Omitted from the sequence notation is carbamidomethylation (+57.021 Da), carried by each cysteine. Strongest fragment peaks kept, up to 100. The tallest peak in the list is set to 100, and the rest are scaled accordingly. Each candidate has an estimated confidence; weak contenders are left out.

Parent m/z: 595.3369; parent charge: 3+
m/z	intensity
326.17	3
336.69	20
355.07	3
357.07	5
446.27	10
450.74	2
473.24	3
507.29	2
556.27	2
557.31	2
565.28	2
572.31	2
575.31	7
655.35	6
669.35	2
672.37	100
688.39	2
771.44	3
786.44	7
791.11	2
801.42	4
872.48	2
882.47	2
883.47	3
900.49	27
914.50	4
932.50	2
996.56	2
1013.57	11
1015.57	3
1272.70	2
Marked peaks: y4 = 446.27; y5 = 575.31; y6 = 672.37; y6^2 = 336.69; y7 = 771.44; b5 = 572.31; b7 = 786.44; b8 = 900.49; b9 = 1013.57; y5-H2O = 557.31; b6-H2O = 655.35; b8-H2O = 882.47; b8-NH3 = 883.47; int. PVE = 326.17; int. PVEF = 473.24
Sequences that fit:
#1 VPVEFTLNLVPESLAR	90%
PTMs: none
Theoretical neutral mass: 1782.9880 Da
Error: +0.5 ppm
Bond coverage: 7 of 15
Species: Myxococcus xanthus
Precursor neutral mass: 1782.989 Da
Residues whose order the peaks leave open: V1-F5, T6-L7, S13-R16

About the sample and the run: The sample was taken from Myxococcus xanthus DK 1622. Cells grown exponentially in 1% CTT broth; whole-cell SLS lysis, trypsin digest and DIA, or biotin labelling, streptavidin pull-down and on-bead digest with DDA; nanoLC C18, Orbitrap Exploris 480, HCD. The sample: strain: DK1622 background; material: cells. Protein cleavage by trypsin. Measured on Orbitrap Exploris 480 (HCD).